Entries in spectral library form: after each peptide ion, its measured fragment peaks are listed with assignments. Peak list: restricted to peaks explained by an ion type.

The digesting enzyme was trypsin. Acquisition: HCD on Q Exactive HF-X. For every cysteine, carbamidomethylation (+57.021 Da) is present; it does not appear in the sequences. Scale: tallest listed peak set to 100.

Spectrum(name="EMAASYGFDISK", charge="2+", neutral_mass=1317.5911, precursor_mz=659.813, peaks={
    102.057: (6, "a(1)"),
    120.083: (100, "immonium F"),
    129.104: (17, "y(1)-H2O"),
    130.088: (8, "y(1)-NH3"),
    136.078: (36, "immonium Y"),
    143.083: (4, "AA internal"),
    147.115: (17, "y(1)"),
    159.079: (6, "AS internal"),
    177.105: (6, "GF-CO internal"),
    201.126: (8, "IS internal"),
    205.100: (12, "GF internal"),
    229.121: (5, "DI internal"),
    230.116: (3, "AAS internal"),
    233.099: (34, "a(2)"),
    234.148: (13, "y(2)"),
    235.111: (11, "FD-CO internal"),
    243.083: (9, "b(2)-H2O"),
    261.094: (17, "b(2)"),
    263.106: (6, "FD internal"),
    314.121: (33, "b(3)-H2O"),
    320.128: (5, "GFD internal"),
    332.132: (10, "b(3)"),
    347.234: (9, "y(3)"),
    385.160: (7, "b(4)-H2O"),
    462.264: (7, "y(4)"),
    483.192: (4, "YGFD internal"),
    609.336: (5, "y(5)"),
    666.355: (26, "y(6)"),
    829.420: (18, "y(7)"),
    916.453: (31, "y(8)"),
    987.491: (16, "y(9)"),
    1058.530: (18, "y(10)")
})
Assignment confidence: 0.99

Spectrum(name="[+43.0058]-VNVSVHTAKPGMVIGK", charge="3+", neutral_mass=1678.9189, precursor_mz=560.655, peaks={
    110.073: (22, "immonium H"),
    115.088: (67, "a(1)"),
    129.104: (100, "y(1)-H2O"),
    130.088: (23, "y(1)-NH3"),
    143.083: (28, "b(1)"),
    147.115: (57, "y(1)"),
    186.126: (35, "y(2)-H2O"),
    187.110: (83, "y(2)-NH3"),
    204.137: (50, "y(2)"),
    257.128: (23, "b(2)"),
    301.156: (23, "NVS internal"),
    317.222: (27, "y(3)"),
    351.209: (23, "y(7)^2+"),
    542.302: (45, "b(5)"),
    569.831: (25, "y(11)^2+"),
    662.882: (46, "y(13)^2+"),
    701.411: (61, "y(7)"),
    712.419: (35, "y(14)^2+"),
    760.931: (12, "y(15)-NH3^2+"),
    769.440: (51, "y(15)^2+"),
    1001.597: (15, "y(10)")
})
Assignment confidence: 0.90